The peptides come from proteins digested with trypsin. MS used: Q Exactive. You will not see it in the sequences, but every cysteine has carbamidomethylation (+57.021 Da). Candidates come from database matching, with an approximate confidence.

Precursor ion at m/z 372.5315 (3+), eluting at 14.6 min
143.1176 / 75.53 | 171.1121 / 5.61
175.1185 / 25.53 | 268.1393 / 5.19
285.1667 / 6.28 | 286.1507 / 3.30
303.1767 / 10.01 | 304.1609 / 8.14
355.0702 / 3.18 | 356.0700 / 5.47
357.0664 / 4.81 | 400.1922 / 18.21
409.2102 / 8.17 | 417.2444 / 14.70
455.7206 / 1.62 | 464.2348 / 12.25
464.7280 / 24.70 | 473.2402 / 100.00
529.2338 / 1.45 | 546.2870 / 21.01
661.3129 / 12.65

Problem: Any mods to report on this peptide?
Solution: No.

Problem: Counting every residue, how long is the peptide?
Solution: A total of 9 residues.

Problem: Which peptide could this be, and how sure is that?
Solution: GIQRDEIER [very strong, 99%]

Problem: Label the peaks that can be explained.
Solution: a2 at 143.1176; b2 at 171.1121; y1 at 175.1185; internal-QR at 285.1667; y2-H2O at 286.1507; y2 at 304.1609; internal-QRD at 400.1922; y6 2+ at 409.2102; y3 at 417.2444; y7-H2O 2+ at 464.2348; y7-NH3 2+ at 464.7280; y7 2+ at 473.2402; internal-QRDE at 529.2338; y4 at 546.2870; y5 at 661.3129

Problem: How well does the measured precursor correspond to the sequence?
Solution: The expected m/z is 372.5316, making the error -0.4 ppm.

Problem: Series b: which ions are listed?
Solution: b2.